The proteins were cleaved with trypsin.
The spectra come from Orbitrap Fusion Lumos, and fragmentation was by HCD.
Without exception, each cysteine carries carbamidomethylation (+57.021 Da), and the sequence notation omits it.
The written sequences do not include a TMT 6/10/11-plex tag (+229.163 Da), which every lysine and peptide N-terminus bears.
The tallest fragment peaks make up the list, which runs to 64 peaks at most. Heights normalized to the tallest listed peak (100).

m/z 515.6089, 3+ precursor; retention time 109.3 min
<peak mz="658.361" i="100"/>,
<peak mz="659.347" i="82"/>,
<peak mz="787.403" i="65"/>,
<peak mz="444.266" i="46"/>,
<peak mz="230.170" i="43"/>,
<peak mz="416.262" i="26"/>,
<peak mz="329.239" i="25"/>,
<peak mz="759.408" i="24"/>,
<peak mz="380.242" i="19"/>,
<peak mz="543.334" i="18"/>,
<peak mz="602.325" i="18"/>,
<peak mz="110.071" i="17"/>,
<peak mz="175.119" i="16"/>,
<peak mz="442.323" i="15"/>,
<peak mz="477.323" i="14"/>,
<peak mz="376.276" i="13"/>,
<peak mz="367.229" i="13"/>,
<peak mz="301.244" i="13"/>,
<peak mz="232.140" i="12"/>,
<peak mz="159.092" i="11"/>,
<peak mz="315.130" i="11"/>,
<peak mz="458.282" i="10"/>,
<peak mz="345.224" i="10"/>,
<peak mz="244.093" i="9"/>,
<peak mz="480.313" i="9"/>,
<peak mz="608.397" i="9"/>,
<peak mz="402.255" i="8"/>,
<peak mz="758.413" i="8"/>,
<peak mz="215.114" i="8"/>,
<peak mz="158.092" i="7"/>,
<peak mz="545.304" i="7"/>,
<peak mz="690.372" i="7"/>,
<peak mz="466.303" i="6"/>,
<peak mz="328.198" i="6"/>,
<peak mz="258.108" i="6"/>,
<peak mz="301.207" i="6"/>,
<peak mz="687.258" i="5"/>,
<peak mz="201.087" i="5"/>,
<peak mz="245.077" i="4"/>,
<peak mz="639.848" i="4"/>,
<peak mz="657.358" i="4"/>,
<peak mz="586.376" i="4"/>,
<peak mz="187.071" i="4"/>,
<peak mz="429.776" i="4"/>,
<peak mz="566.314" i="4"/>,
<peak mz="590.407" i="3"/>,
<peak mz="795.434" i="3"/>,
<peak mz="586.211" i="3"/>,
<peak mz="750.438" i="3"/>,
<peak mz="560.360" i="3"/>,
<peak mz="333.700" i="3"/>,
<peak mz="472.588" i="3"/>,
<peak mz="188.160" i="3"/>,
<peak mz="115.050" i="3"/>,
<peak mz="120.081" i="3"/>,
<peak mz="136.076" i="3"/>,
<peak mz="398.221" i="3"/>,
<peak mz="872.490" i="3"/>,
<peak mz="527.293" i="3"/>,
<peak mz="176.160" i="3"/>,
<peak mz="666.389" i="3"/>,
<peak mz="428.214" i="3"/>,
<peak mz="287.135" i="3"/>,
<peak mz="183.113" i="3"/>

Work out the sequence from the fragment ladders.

From precursor m/z 515.6089 and charge 3+, the neutral mass comes to 1543.805 Da.

y series from the C-terminal end, starting value H2O + H+ (19.018):
y1 175.119: +156.101 = R
y2 232.140: +57.021 = G
y3 345.224: +113.084 = L/I
y4 416.262: +71.038 = A
y5 545.304: +129.042 = E
y6 602.325: +57.021 = G
y7 659.347: +57.022 = G
y8 758.413: +99.066 = V
Delta (MH+ - last y): 786.40 = an open gap

With a proton (1.007) as the starting point, the b ladder from the N-terminus reads:
b1 329.239: +328.232 = V with the terminal +229.16
b2 444.266: +115.027 = a gap consistent with D
b3 543.334: +99.068 = V
b4 658.361: +115.027 = D
b5 787.403: +129.042 = E

Together the steps give V<115.027>VDEVGGEALGR, with each open stretch written as its mass. L = Leu or Ile.

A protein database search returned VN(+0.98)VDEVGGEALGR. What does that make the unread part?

115.027 Da is N(+0.98), whose residues add up to 115.027.
The whole peptide comes to 1543.804 Da, against 1543.805 measured.

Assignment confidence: high, 99%
Fragment ions: 115.05 -> int(GG) | 158.09 -> y1-NH3 | 175.12 -> y1 | 187.07 -> int(GE) | 201.09 -> int(EA) | 215.11 -> y2-NH3 | 230.17 -> whole tag | 232.14 -> y2 | 244.09 -> int(GGE) | 245.08 -> int(DE) | 258.11 -> int(GEA) | 301.24 -> a1 | 315.13 -> int(GGEA) | 328.20 -> y3-NH3 | 329.24 -> b1 | 345.22 -> y3 | 416.26 -> y4 | 444.27 -> b2 | 527.29 -> y5-H2O | 543.33 -> b3 | 545.30 -> y5 | 602.33 -> y6 | 658.36 -> b4 | 659.35 -> y7 | 758.41 -> y8 | 759.41 -> a5 | 787.40 -> b5